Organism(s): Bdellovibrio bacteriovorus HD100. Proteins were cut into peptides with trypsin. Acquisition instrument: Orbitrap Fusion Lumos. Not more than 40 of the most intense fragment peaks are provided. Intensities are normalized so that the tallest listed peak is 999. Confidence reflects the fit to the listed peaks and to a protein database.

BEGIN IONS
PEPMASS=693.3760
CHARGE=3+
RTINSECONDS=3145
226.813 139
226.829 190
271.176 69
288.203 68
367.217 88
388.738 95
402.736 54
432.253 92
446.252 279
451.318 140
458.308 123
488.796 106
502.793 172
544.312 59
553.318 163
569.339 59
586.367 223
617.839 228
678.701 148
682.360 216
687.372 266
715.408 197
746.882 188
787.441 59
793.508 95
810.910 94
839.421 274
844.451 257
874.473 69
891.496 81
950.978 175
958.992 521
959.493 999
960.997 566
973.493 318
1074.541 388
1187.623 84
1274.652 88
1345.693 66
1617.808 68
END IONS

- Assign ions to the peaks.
  y(2)-NH3+ (271.176) | y(2)+ (288.203) | b(4)++ (367.217) | b(5)++ (402.736) | b(6)++ (446.252) | y(4)+ (458.308) | b(7)++ (502.793) | b(8)-H2O++ (544.312) | b(8)++ (553.318) | y(5)-NH3+ (569.339) | y(5)+ (586.367) | b(9)++ (617.839) | b(10)++ (682.360) | p-H2O+++ (687.372) | y(6)+ (715.408) | b(11)++ (746.882) | b(5)-NH3+ (787.441) | b(12)++ (810.910) | b(13)++ (839.421) | y(7)+ (844.451) | b(6)-NH3+ (874.473) | b(6)+ (891.496) | y(8)+ (973.493) | y(9)+ (1074.541) | y(10)+ (1187.623) | y(11)+ (1274.652) | y(12)+ (1345.693) | y(15)+ (1617.808)

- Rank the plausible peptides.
  [TMTpro]-RGTNASLTEEEQGILR, 99%